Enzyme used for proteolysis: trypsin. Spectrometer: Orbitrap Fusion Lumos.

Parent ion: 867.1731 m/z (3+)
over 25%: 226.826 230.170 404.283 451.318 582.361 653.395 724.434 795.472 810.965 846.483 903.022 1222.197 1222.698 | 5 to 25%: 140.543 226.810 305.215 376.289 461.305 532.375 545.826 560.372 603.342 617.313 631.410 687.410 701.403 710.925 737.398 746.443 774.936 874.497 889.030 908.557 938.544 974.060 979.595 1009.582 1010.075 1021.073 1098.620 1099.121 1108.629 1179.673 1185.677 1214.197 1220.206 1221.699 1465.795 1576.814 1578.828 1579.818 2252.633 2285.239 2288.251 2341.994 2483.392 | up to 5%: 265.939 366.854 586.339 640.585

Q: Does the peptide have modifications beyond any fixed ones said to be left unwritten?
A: Reportable modification: yes; a TMTpro tag on the N-terminus, a TMTpro tag on K9 and a TMTpro tag on K18.

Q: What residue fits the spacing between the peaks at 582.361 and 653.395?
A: Peak-to-peak difference 71.034; matches alanine (A), residue mass 71.037.

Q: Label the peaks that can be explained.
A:
y1 +K(tmtpro)	451.318
y2 +M	582.361
y3 +A	653.395
y4 +A	724.434
y5 +A	795.472
y6 +I	908.557
y7 +A	979.595
y8 +E	1108.629
y9 +A	1179.673
y17++	1098.620
b1 +(tmtpro)-V	404.283
b2 +G	461.305
b3 +V	560.372
b4 +A	631.410
b7 +GGE	874.497
b9++ +NK(tmtpro)	710.925
b10++ +A	746.443
b11++ +E	810.965
b12++ +A	846.483
b13++ +I	903.022
b14++ +A	938.544
b15++ +A	974.060
b16++ +A	1009.582
a1	376.289
a3	532.375
whole tag	305.215
b16++ isotope	1010.075
y17++ isotope	1099.121

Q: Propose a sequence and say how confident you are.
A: (tmtpro)-VGVAGGENK(tmtpro)AEAIAAAMK(tmtpro) - 0.99

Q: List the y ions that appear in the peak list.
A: y1, y2, y3, y4, y5, y6, y7, y8, y9 and y17.